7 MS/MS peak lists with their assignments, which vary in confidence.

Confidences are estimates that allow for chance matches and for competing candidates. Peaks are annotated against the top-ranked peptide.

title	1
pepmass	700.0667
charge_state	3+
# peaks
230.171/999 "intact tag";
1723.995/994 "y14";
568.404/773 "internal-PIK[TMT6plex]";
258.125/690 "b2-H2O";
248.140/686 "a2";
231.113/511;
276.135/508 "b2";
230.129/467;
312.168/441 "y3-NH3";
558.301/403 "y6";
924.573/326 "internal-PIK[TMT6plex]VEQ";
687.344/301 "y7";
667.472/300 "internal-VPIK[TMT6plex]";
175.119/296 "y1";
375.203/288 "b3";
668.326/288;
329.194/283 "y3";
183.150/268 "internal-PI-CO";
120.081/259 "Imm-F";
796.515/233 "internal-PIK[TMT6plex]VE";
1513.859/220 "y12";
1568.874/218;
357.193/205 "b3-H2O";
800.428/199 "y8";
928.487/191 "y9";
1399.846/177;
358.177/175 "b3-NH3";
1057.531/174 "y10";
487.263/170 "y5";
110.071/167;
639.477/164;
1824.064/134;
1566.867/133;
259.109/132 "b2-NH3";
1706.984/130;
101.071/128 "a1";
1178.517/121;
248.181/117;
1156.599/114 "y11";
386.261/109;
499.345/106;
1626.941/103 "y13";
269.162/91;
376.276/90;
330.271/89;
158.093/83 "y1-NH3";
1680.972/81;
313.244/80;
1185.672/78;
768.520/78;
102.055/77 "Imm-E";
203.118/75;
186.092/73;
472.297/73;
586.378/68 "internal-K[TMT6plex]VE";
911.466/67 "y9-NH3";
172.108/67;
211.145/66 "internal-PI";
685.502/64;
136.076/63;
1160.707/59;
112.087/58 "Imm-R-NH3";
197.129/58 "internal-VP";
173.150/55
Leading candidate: QFVPIK[TMT6plex]VEQIEAGTPGR (secure, 99%)
Theoretical neutral mass: 2097.1785 Da
Source protein: Thioredoxin reductase 1, cytoplasmic (TXNRD1, Q16881)
Species: Homo sapiens
Stretches of unproven order: Q1-F2, G13-T14, P15-G16

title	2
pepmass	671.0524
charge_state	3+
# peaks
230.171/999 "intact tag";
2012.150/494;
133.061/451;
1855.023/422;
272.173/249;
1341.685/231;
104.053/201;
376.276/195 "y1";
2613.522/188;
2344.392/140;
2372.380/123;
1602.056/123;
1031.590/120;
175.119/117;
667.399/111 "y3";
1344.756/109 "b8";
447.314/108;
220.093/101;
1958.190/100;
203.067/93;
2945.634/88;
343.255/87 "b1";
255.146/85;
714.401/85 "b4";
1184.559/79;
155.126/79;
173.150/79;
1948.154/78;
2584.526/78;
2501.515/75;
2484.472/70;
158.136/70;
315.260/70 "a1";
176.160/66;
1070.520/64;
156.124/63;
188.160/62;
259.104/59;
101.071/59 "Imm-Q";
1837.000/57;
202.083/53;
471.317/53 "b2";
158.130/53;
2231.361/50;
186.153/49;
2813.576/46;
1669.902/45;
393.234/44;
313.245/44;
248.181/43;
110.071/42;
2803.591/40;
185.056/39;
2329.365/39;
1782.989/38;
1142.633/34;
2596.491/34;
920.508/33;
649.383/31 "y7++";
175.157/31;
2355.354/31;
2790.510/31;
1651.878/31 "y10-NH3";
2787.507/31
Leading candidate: [TMT6plex]-IQQDTK[TMT6plex]GDYQK[TMT6plex] (favoured, 70%)

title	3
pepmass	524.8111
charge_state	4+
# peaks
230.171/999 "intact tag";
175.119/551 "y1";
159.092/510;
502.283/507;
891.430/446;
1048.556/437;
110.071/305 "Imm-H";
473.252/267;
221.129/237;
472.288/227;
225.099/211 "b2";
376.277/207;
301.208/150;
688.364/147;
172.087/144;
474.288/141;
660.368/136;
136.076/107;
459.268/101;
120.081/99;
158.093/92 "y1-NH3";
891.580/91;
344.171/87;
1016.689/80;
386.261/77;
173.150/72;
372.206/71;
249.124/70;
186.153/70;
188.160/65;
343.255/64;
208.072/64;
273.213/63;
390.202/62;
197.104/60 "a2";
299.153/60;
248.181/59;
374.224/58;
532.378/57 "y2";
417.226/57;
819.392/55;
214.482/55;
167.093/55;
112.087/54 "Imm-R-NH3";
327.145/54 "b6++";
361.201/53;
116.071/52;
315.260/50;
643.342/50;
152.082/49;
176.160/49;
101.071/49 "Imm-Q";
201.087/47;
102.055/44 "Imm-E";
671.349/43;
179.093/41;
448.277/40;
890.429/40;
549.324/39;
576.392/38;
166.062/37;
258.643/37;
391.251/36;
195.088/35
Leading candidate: SHEAEVLK[TMT6plex]QLAEK[TMT6plex]R (outside chance, 25%)

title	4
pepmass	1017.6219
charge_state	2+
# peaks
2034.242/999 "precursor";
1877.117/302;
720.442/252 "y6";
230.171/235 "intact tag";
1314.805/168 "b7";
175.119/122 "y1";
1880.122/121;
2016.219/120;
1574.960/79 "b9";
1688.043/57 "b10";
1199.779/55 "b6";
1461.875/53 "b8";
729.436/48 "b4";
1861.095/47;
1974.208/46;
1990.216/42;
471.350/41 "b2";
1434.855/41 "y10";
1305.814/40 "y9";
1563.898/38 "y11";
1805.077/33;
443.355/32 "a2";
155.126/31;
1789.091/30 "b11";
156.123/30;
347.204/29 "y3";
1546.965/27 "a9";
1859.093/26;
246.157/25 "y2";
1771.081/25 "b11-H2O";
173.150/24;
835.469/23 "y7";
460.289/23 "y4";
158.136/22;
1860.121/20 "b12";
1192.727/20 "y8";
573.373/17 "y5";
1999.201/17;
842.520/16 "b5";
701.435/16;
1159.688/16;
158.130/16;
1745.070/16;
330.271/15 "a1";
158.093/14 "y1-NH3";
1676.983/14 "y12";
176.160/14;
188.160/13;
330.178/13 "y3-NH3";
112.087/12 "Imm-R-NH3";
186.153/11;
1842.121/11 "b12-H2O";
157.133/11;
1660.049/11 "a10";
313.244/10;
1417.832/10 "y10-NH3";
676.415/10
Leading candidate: K[TMT6plex]IEEIK[TMT6plex]DFLLTAR (uncertain, 60%) or [TMT6plex]-KIEEIK[TMT6plex]DFLLTAR (uncertain, 40%)
Source protein: Large ribosomal subunit protein eL38 (RPL38, P63173)
Species: Homo sapiens

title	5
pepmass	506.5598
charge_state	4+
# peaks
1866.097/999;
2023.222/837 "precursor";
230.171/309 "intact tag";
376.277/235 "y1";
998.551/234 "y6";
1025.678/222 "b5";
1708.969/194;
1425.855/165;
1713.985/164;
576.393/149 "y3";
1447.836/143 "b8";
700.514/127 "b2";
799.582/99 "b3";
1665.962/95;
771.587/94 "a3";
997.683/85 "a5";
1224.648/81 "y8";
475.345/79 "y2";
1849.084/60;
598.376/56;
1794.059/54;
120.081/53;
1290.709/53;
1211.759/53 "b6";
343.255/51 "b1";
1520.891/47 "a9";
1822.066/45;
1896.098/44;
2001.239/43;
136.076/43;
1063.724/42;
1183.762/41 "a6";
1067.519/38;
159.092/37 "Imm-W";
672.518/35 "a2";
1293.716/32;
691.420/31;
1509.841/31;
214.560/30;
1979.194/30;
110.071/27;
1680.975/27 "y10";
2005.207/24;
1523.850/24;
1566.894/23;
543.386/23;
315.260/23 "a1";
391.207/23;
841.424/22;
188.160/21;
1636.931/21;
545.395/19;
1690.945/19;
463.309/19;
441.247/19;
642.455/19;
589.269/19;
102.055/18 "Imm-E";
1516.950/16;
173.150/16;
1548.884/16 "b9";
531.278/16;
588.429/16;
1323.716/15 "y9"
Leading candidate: [TMT6plex]-LK[TMT6plex]VPEWVDTVK[TMT6plex] with a sodium ion in place of a proton (+21.982 Da); the site is not settled (probable, 90%)
Source protein: Small ribosomal subunit protein eS19 (RPS19, P39019)
Species: Homo sapiens

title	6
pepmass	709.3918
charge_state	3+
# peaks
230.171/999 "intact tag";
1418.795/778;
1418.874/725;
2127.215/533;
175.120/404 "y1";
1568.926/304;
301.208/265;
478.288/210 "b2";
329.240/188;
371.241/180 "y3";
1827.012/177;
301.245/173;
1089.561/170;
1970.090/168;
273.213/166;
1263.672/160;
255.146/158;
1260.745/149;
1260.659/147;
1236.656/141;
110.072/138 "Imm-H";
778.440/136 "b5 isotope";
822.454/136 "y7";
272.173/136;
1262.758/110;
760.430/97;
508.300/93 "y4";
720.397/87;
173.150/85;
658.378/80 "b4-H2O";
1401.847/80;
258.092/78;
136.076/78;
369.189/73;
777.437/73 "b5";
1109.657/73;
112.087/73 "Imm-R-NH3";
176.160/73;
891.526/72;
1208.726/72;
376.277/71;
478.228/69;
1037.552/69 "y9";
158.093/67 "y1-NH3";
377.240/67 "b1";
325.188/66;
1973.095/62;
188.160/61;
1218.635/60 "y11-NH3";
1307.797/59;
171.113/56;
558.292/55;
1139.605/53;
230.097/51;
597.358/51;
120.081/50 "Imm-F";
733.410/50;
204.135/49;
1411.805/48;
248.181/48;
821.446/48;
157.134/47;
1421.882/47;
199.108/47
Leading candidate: [TMT6plex]-FTPTTLPTSQNSIHPVR via the M+1 peak (probable, 95%)
Theoretical neutral mass: 2124.1530 Da
Source protein: PHD finger protein 21A (PHF21A, Q96BD5)
Species: Homo sapiens
Stretches of unproven order: P3-T5, L6-T8, S9-Q10, N11-I13, P15-V16

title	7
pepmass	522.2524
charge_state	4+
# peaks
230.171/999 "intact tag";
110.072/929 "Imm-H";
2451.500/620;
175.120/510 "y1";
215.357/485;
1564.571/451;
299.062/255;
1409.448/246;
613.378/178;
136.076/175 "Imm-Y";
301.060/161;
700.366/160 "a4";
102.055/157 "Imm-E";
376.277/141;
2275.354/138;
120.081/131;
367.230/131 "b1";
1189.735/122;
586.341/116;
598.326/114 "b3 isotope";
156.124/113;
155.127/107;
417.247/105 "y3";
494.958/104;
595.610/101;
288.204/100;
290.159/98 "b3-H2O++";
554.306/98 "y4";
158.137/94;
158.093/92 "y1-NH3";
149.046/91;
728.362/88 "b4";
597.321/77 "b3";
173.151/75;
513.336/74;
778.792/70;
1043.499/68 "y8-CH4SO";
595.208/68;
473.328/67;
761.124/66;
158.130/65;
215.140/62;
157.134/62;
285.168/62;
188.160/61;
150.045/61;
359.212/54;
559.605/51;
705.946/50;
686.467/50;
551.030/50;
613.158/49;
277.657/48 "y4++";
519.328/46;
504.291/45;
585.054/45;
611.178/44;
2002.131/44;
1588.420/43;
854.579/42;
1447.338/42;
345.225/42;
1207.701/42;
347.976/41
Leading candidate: [TMT6plex]-HTEMIHNYM[Oxidation]EHLER via the M+1 peak (favoured, 70%)

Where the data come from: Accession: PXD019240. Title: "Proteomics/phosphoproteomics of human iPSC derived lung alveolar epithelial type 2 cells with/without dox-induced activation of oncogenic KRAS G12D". This one is from Homo sapiens. Cleaved with trypsin. The mass spectrometer was Q Exactive HF-X. Fragment m/z values are singly charged equivalents where a charge could be assigned, and as recorded otherwise.